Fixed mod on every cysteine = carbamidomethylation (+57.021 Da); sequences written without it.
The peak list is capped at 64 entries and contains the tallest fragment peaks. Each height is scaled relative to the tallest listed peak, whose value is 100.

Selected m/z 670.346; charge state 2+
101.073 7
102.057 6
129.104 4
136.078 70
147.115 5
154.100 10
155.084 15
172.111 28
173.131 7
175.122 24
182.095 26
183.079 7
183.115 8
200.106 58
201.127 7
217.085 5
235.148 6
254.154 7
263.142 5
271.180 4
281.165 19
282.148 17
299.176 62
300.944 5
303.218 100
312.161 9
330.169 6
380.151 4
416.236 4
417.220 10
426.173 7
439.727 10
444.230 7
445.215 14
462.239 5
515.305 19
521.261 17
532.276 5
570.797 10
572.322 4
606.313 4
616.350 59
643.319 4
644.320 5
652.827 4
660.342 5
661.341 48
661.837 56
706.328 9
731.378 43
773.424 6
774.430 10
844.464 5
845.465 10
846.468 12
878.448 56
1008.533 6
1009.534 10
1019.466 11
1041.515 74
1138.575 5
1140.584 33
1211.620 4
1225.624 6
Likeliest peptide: QAVYFDTPDKR
Match confidence: high, 99%
Alternatives: nothing close
PTMs: none
Monoisotopic mass: 1338.6568 Da
Bonds covered: 9 of 10
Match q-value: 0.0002
Measured neutral mass: 1338.677 Da
Order taken from the database: P8-D9
Peak labels: 101.073 a1 | 136.078 Imm-Y | 172.111 a2 | 175.122 y1 | 182.095 b2-H2O | 183.079 b2-NH3 | 200.106 b2 | 217.085 DT internal | 235.148 VY-CO internal | 263.142 VY internal | 271.180 a3 | 281.165 b3-H2O | 282.148 b3-NH3 | 299.176 b3 | 303.218 y2 | 426.173 YFD internal | 439.727 y7++ | 444.230 b4-H2O | 445.215 b4-NH3 | 462.239 b4 | 515.305 y4 | 521.261 y8++ | 570.797 y9++ | 606.313 y10++ | 616.350 y5 | 661.341 precursor-H2O++ | 661.837 precursor-NH3++ | 706.328 b6-H2O | 731.378 y6 | 878.448 y7 | 1019.466 b9-H2O | 1041.515 y8 | 1140.584 y9 | 1211.620 y10
Probably co-isolated: LSEYALQQQEK (2+), giving 147.115 y1 | 201.127 b2 | 330.169 b3 | 532.276 y4 | 660.342 y5 | 773.424 y6 | 844.464 y7

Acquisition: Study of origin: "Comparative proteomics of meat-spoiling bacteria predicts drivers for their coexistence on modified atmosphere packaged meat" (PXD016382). Digestion: trypsin. Instrument = Q Exactive HF-X; fragmentation = HCD.